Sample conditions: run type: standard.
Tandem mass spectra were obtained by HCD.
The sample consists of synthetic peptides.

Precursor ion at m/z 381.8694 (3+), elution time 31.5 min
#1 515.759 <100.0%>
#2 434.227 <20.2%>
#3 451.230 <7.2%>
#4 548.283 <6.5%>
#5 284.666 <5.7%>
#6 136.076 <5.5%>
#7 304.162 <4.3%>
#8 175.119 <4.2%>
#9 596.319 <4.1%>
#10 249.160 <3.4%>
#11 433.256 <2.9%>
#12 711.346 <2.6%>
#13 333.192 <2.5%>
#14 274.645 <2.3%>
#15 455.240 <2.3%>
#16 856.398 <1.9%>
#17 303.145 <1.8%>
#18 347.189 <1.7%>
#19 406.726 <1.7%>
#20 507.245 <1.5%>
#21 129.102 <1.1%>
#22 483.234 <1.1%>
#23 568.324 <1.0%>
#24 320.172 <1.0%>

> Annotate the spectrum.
{"y1 +R": 175.119, "y2 +E": 304.162, "y3 +F": 451.230, "y4 +P": 548.283, "y4++": 274.645, "y5 +Y": 711.346, "y6++ +R": 434.227, "y7++ +Y": 515.759, "b3 +LYR": 433.256, "b4 +Y": 596.319, "b5++ +P": 347.189, "y7-NH3++": 507.245, "a2": 249.160, "a4": 568.324, "int YR": 320.172, "int YRY": 483.234, "immonium Y": 136.076}

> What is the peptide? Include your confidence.
  LYRYPFER [99%]